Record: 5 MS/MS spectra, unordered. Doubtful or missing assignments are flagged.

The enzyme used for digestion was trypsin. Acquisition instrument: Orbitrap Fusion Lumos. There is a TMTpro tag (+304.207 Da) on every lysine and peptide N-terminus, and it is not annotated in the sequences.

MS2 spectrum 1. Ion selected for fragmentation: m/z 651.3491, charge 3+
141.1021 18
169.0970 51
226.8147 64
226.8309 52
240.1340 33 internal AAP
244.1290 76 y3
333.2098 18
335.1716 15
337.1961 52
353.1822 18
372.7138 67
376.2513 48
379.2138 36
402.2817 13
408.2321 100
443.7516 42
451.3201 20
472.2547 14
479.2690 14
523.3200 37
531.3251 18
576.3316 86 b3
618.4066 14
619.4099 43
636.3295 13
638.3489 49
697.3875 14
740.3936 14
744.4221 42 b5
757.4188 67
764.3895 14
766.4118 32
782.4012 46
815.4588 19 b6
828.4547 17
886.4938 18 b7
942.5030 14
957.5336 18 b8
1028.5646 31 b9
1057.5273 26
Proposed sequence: EAAPAAAAAPAAPATTAPAG (90%)
Mods: only the fixed ones
Formula: C79[13C]7H139N21[15N]2O28
Precursor error: -4.1 ppm

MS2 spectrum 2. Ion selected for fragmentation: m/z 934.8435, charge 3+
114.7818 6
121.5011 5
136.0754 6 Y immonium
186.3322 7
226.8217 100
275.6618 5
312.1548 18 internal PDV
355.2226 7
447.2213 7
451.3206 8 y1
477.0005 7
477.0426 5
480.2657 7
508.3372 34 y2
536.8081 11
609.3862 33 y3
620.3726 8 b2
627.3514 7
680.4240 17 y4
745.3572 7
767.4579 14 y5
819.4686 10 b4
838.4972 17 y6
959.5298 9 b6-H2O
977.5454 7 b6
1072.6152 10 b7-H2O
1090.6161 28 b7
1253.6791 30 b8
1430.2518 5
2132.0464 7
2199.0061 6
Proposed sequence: W[+15.9949]LAQGTIYPDVIESAASATGK (75%)

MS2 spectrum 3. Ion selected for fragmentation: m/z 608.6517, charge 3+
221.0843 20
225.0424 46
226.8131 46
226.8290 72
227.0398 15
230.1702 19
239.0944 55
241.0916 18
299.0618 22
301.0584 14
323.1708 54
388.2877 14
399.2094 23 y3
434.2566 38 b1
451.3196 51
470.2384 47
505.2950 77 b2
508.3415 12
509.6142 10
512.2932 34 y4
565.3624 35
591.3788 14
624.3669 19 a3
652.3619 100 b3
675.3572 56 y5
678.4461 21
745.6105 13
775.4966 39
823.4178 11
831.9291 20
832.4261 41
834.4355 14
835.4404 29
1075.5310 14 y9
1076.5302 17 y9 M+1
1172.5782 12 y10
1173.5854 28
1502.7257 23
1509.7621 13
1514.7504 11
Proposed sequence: EAFPGD[-18.0106]VFYLHSR (85%)
Mods: dehydration on D6
Formula: C80[13C]7H123N19[15N]2O22
Precursor error: +0.3 ppm

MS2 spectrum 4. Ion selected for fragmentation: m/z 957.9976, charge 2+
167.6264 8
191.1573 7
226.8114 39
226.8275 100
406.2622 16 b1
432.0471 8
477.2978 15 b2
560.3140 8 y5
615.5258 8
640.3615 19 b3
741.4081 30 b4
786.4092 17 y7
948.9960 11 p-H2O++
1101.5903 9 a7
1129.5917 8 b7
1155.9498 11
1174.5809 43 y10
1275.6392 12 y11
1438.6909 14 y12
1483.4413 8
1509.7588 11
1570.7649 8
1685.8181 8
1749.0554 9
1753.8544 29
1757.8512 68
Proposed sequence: TAYTPYQPEISQGR (90%)
Mods: only the fixed ones
Formula: C79[13C]7H132N20[15N]2O27
Precursor error: -0.1 ppm

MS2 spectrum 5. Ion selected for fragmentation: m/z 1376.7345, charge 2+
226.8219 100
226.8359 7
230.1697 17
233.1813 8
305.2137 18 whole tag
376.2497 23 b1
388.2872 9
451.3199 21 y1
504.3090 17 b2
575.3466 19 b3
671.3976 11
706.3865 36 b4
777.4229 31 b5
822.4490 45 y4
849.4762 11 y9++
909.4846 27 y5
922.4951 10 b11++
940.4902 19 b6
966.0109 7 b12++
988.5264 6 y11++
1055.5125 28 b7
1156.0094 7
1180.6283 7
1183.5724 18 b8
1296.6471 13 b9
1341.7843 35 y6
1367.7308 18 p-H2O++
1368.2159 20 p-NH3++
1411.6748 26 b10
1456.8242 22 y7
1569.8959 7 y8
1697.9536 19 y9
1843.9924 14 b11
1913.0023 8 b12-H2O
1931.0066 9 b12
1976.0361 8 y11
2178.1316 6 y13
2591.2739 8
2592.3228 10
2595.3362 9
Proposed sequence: AQAMAYDQIDKSP[+15.9949]EEK (70%)